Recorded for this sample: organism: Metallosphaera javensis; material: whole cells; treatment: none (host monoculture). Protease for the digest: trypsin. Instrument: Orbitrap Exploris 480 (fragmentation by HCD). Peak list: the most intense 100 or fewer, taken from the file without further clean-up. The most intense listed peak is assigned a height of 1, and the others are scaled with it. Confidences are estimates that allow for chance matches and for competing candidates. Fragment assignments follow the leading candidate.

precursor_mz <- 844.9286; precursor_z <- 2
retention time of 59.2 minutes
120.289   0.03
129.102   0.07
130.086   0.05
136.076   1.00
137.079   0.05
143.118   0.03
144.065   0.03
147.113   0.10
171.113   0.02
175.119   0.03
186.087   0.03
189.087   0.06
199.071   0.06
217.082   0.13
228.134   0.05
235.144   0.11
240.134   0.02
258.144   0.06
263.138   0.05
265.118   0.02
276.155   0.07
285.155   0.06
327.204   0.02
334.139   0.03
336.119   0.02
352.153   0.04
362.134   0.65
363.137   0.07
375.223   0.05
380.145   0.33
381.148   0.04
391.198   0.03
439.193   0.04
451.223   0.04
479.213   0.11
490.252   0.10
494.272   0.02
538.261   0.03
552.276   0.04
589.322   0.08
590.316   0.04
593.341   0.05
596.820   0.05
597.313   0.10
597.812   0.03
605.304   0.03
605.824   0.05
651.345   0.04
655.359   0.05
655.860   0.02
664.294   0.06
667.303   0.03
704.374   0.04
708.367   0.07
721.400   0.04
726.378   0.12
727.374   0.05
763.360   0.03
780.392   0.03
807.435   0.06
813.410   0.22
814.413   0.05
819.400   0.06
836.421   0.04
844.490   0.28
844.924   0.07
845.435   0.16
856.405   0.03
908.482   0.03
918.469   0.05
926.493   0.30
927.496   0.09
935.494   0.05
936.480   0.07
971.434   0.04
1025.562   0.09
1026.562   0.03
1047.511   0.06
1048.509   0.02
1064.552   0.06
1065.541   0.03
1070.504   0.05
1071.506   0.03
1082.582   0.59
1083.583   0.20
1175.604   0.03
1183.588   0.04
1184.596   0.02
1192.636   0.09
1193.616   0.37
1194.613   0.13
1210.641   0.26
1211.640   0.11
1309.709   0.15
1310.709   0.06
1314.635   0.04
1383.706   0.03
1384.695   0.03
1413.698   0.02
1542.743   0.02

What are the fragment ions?
y1-H2O 129.102, y1-NH3 130.086, immonium Y 136.076, immonium Y M+1 137.079, y1 147.113, int QG 186.087, a2 189.087, b2-H2O 199.071, b2 217.082, int VQ 228.134, int YV-CO 235.144, y2-H2O 258.144, int YV 263.138, int TY 265.118, y2 276.155, int VQG 285.155, a3 352.153, b3-H2O 362.134, b3-H2O M+1 363.137, y3 375.223, b3 380.145, b3 M+1 381.148, int YVQ 391.198, int SHVD 439.193, b4 479.213, y4 490.252, y5 589.322, y11-H2O 2+ 596.820, y11-NH3 2+ 597.313, y11-NH3 2+ M+1 597.812, y11 2+ 605.824, y12 2+ 655.359, y12 2+ M+1 655.860, b6 664.294, y6-H2O 708.367, y6 726.378, b7 763.360, y7 813.410, y7 M+1 814.413, parent-NH3 2+ 836.421, parent 2+ 844.924, y8-H2O 908.482, y8 926.493, y8 M+1 927.496, y9 1025.562, y9 M+1 1026.562, y10 1082.582, y10 M+1 1083.583, y11-H2O 1192.636, y11-NH3 1193.616, y11-NH3 M+1 1194.613, y11 1210.641, y11 M+1 1211.640, y12 1309.709, y12 M+1 1310.709, b12 1314.635, b13 1413.698, b14 1542.743

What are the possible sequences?
DTYVQGVLSHVDVEK (confidence 99%)

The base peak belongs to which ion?
The peak at m/z 136.076 comes from immonium Y, that is, the immonium ion of tyrosine.

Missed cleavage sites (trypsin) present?
No, none.

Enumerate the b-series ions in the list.
b2, b3, b4, b6, b7, b12, b13 and b14.